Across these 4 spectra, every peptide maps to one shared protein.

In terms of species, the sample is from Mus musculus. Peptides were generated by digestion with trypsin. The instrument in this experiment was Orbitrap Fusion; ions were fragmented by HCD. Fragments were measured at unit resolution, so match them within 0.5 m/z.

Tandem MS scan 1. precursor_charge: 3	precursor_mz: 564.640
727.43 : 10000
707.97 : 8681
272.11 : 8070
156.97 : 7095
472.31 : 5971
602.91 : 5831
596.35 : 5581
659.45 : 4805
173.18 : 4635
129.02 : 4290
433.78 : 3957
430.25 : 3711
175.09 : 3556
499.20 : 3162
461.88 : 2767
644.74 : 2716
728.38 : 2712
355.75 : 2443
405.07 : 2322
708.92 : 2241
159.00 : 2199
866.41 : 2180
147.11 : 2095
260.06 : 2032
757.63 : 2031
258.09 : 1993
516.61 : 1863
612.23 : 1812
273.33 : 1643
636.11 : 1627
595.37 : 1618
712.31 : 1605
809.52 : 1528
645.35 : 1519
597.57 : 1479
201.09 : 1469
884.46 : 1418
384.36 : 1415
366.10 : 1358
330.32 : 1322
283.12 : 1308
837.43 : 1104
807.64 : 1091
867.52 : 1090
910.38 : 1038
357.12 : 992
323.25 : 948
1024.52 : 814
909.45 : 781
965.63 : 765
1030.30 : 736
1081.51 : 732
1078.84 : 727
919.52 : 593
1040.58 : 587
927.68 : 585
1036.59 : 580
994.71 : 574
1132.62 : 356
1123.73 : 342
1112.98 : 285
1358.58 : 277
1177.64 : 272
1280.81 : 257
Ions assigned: 147.11 (y1); 712.31 (y6); 809.52 (y7); 866.41 (y8); 433.78 (y8++); 965.63 (y9); 384.36 (b3); 499.20 (b4); 612.23 (b5); 727.43 (b6); 1081.51 (b10); 659.45 (b12++); 258.09 (y2-H2O); 366.10 (b3-H2O); 595.37 (b5-NH3); 129.02 (a1 or y1-H2O); 357.12 (y3-H2O or y6++); 728.38 (b6 M+1); 867.52 (y8 M+1)
Matches:
1. RVQDIDVGPTHVVEK [99%]

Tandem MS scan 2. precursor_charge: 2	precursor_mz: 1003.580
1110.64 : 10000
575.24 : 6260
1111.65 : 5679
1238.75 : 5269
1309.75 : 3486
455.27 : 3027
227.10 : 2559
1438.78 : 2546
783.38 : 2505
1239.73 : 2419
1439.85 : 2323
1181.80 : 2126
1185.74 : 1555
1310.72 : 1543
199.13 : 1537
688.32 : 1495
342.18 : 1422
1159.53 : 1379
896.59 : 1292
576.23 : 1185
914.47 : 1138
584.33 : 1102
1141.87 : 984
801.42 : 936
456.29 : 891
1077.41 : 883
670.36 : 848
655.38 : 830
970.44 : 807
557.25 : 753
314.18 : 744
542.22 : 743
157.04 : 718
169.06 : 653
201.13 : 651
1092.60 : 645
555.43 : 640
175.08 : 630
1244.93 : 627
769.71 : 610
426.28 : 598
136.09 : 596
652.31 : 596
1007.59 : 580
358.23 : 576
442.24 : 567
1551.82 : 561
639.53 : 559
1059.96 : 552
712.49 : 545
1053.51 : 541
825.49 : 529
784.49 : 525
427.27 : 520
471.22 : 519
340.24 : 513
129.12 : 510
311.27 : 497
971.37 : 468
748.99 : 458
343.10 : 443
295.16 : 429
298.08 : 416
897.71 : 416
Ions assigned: 175.08 (y1); 575.24 (y5); 688.32 (y6); 801.42 (y7); 914.47 (y8); 1110.64 (y10); 1181.80 (y11); 1238.75 (y12); 1309.75 (y13); 655.38 (y13++); 1438.78 (y14); 1551.82 (y15); 227.10 (b2); 340.24 (b3); 455.27 (b4); 825.49 (b8); 896.59 (b9); 157.04 (y1-H2O); 557.25 (y5-H2O); 670.36 (y6-H2O); 783.38 (y7-H2O); 199.13 (a2); 456.29 (b4 M+1); 576.23 (y5 M+1); 897.71 (b9 M+1); 1111.65 (y10 M+1); 1239.73 (y12 M+1); 1310.72 (y13 M+1); 1439.85 (y14 M+1)
Matches:
1. ILLDIEAGAPVLLIPESSR [99%]

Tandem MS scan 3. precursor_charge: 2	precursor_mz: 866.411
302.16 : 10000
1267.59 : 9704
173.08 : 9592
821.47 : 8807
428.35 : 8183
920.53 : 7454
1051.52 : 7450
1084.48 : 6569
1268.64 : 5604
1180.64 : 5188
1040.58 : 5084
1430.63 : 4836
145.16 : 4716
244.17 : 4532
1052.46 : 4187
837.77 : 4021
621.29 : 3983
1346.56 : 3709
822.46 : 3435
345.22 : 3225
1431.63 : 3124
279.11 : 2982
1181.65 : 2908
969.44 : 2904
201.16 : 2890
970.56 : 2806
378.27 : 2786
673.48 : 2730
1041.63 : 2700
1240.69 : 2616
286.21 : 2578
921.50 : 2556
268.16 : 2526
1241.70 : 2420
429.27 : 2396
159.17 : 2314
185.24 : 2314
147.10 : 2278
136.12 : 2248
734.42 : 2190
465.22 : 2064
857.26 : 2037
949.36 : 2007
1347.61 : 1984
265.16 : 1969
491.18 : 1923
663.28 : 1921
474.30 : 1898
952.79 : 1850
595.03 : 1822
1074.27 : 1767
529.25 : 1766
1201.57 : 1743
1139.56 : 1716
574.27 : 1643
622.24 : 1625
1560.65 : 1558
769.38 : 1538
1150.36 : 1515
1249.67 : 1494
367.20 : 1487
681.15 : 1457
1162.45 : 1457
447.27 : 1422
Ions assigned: 147.10 (y1); 244.17 (y2); 345.22 (y3); 474.30 (y4); 621.29 (y5); 734.42 (y6); 821.47 (y7); 920.53 (y8); 1051.52 (y9); 1180.64 (y10); 1267.59 (y11); 1430.63 (y12); 173.08 (b2); 302.16 (b3); 465.22 (b4); 681.15 (b6); 1249.67 (y11-H2O); 447.27 (b4-H2O); 663.28 (b6-H2O); 145.16 (a2); 857.26 (precursor-H2O++); 136.12 (Y immonium); 622.24 (y5 M+1); 822.46 (y7 M+1); 921.50 (y8 M+1); 1052.46 (y9 M+1); 1181.65 (y10 M+1); 1268.64 (y11 M+1); 1431.63 (y12 M+1)
Matches:
1. TAEYSEMVSLFETPK [99%]

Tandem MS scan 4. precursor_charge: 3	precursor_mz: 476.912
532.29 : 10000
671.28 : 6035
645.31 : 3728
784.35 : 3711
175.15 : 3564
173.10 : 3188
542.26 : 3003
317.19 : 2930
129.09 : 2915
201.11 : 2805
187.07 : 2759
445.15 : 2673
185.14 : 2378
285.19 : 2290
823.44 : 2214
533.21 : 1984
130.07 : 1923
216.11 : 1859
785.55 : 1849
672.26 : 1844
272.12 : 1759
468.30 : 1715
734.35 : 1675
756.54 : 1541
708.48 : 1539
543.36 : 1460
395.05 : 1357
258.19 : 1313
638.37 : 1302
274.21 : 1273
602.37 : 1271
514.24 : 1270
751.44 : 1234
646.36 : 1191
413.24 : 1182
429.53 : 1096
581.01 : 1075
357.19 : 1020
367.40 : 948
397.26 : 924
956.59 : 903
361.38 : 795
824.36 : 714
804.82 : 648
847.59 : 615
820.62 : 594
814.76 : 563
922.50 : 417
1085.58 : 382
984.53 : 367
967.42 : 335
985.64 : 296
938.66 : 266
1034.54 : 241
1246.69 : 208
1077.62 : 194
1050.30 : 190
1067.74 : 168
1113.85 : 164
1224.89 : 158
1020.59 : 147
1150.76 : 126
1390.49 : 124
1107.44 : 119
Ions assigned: 175.15 (y1); 317.19 (y3); 445.15 (y4); 532.29 (y5); 645.31 (y6); 285.19 (b2); 413.24 (b3); 542.26 (b4); 272.12 (b4++); 671.28 (b5); 784.35 (b6); 984.53 (b8); 967.42 (b8-NH3); 514.24 (y5-H2O or a4); 533.21 (y5 M+1); 543.36 (b4 M+1); 672.26 (b5 M+1); 785.55 (b6 M+1)
Matches:
1. HFQEELLSQAAR [99%]

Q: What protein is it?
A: Vacuolar protein sorting 13D (Vps13d, B1ART2).